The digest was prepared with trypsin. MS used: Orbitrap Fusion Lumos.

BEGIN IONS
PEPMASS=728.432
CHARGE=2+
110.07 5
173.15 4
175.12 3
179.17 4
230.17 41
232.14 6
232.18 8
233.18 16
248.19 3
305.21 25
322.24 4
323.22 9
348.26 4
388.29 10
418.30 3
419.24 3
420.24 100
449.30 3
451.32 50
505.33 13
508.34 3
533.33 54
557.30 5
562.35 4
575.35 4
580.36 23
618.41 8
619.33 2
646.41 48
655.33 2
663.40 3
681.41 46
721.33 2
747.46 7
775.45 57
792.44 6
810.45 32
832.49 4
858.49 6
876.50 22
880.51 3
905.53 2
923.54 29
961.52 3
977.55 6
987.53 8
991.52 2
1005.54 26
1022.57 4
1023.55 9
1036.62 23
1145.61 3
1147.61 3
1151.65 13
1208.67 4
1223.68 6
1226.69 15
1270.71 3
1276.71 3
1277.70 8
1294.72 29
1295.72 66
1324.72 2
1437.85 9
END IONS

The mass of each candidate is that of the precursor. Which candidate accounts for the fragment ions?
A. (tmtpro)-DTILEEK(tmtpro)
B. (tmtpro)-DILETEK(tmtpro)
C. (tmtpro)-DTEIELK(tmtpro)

B; (tmtpro)-DILETEK(tmtpro). Compare the matched b and y ions: 7 for A, 12 for B and 4 for C.

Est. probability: 0.99
Fragment assignments: 451.32 (y1), 580.36 (y2), 681.41 (y3), 810.45 (y4), 923.54 (y5), 1036.62 (y6), 420.24 (b1), 533.33 (b2), 646.41 (b3), 775.45 (b4), 876.50 (b5), 1005.54 (b6), 562.35 (y2-18), 663.40 (y3-18), 792.44 (y4-18), 905.53 (y5-18), 858.49 (b5-18), 987.53 (b6-18), 505.33 (a2), 618.41 (a3), 747.46 (a4), 977.55 (a6), 305.21 (intact tag)